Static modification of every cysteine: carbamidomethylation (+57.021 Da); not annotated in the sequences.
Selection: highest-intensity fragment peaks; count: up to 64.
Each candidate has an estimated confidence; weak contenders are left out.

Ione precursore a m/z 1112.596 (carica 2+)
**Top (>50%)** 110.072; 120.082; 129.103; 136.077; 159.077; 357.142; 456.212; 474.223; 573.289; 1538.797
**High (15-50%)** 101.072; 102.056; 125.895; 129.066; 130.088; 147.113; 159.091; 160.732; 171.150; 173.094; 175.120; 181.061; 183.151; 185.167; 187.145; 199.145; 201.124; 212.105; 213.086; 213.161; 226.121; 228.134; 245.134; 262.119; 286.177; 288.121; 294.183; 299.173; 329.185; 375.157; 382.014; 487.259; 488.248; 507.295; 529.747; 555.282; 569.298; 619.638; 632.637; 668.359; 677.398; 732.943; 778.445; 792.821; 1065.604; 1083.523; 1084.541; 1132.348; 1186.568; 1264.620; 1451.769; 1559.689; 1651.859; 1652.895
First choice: SAESVVISDTGLSSLTGINVFK (confident)
Backbone bonds with an ion: 13 of 21
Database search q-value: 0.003
Source protein: Ecm33p (ECM33, A0A1D8PCY4)
Protein positions: 147-168
Taxon: Candida albicans
Matched peaks: b5-H2O 456.212, imm. F 120.082, y1-H2O 129.103, y15 1538.797, b4-H2O 357.142, b5 474.223, b2 159.077, b6 573.289, y6 677.398, y4 507.295, y2 294.183, b6-H2O 555.282, int(IN) 228.134, b3 288.121, y1 147.113, int(VI-CO) 185.167, int(VI) 213.161, y7 778.445, y1-NH3 130.088, y10 1065.604, int(VV) 199.145, b4 375.157, imm. E 102.056, int(SVV) 286.177, y14 1451.769, int(IS) 201.124, b7-H2O 668.359, y16 1651.859, int(VV-CO) 171.150

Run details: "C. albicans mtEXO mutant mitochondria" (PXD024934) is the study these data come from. Species of origin: Candida albicans. Isolated mitochondria; filter-aided sample preparation with trypsin digestion on 30 kDa spin filters; LC-MS/MS on an LTQ Orbitrap Elite. Sample conditions: material: isolated mitochondria; extract: FASP trypsin digest. Protease: trypsin. Recorded with HCD fragmentation (instrument: LTQ Orbitrap Elite).